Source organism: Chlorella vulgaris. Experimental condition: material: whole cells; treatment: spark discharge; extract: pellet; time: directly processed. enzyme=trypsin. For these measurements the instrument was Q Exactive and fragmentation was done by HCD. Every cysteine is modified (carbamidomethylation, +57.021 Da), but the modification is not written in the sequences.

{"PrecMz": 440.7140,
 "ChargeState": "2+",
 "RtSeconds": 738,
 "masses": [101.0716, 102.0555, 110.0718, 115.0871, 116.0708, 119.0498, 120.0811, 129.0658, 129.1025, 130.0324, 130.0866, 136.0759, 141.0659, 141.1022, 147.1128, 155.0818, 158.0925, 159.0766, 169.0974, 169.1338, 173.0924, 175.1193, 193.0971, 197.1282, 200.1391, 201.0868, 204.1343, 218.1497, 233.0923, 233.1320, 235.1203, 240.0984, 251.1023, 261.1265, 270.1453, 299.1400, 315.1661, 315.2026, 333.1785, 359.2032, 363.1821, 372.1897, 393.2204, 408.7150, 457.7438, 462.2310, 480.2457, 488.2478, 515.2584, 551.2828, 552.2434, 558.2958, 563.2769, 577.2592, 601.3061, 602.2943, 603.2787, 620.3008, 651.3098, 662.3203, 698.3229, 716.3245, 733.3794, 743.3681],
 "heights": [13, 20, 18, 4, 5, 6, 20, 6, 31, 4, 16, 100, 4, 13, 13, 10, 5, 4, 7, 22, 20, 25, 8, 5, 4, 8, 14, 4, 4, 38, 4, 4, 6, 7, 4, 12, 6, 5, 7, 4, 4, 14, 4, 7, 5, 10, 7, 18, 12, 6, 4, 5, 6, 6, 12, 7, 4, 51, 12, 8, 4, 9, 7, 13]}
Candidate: M[Oxidation]LGTGTER
Match probability: 0.99
Lower-ranked matches: none in contention
Precursor mass error: +1.6 ppm
Backbone bonds with an ion: 6 of 7
From protein: Chlorophyll a-b binding protein, chloroplastic (D9Q98_009594, A0A9D4YSP2)
Measured neutral mass: 879.413 Da
Order not shown by the fragments: G5-T6
Annotation:
imm(E)	102.0555
y1-NH3	158.0925
y1	175.1193
b2-CH4SO	197.1282
a2	233.1320
b2	261.1265
parent-CH4SO 2+	408.7150
y4	462.2310
y5	563.2769
b6	577.2592
y6-H2O	602.2943
y6-NH3	603.2787
y6	620.3008
y7	733.3794